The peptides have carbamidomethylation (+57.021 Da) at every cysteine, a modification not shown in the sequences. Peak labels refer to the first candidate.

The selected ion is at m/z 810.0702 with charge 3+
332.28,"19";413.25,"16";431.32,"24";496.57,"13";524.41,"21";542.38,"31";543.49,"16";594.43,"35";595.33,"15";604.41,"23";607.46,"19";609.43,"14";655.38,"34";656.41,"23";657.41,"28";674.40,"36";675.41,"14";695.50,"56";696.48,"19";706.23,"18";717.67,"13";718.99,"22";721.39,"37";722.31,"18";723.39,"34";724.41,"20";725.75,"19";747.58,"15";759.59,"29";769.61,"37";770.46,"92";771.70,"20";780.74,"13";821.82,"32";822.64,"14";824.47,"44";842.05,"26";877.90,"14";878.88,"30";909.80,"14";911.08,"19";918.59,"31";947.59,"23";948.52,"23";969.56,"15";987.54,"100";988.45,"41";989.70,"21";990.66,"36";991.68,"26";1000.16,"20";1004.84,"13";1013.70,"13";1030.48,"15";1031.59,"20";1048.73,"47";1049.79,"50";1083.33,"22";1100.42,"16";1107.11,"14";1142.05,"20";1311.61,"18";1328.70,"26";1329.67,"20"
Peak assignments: 332.28 (y3), 431.32 (y4), 594.43 (y5), 695.50 (y6), 824.47 (y7), 987.54 (y8), 821.82 (y14^2), 877.90 (y15^2), 674.40 (b6), 1013.70 (b9), 1328.70 (b12), 721.39 (b13^2), 969.56 (y8-H2O), 770.46 (b7-NH3), 595.33 (y5 13C), 675.41 (b6 13C), 696.48 (y6 13C), 988.45 (y8 13C), 1329.67 (b12 13C)
Shortlist:
* NGM[Oxidation]LELIPEVSEIYETYVNAK (0.99)
PTMs: oxidation on M3 | Chemical formula: C108H170N24O37S | Calculated monoisotopic mass: 2427.1879 Da | Mass error: +0.3 ppm | Intensity explained: 39% | Bonds covered: 10 of 20 | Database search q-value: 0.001 | Precursor neutral mass: 2427.189 Da

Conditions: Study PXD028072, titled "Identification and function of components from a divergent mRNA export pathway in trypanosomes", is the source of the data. The sample originates from Trypanosoma cruzi Dm28c. Experimental condition: strain: Dm28c; genotype: wild type. The protease here was trypsin. Recorded on LTQ Orbitrap XL ETD. Expect fragment mass errors of up to 0.5 m/z.